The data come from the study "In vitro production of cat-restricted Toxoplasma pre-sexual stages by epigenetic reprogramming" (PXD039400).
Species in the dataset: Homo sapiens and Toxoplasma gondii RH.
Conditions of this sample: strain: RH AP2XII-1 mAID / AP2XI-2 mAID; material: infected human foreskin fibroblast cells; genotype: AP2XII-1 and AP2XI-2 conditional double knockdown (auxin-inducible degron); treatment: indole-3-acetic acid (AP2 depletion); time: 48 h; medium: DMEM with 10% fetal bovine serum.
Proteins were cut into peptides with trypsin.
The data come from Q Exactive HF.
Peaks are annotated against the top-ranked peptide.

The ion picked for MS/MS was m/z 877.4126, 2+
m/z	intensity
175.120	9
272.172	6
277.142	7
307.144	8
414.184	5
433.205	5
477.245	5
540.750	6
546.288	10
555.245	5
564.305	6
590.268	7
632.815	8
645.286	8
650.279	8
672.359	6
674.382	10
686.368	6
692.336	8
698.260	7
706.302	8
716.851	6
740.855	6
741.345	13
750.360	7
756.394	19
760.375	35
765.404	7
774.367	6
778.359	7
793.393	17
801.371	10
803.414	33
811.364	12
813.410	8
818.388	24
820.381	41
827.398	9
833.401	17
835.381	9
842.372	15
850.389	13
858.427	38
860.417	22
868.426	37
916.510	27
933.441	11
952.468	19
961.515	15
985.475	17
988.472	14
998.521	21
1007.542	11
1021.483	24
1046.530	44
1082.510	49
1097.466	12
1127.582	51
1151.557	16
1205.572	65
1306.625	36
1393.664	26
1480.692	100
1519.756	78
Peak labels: y1 175.12; y3 433.21; y4 546.29; y5 674.38; y6 803.41; y7 916.51; y9 1205.57; y10 1306.63; y11 1393.66; y12 1480.69; y12(2+) 740.86
Proposed sequence: LC(cam)SSTC(cam)EIEKLEER
Est. probability: 0.99
Share of listed intensity explained: 27%
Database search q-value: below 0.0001
From protein: ARM repeats containing protein (BN1205_073260, B9PKH1)
Species: Toxoplasma gondii
Order not shown by the fragments: L1-C2, C6-E7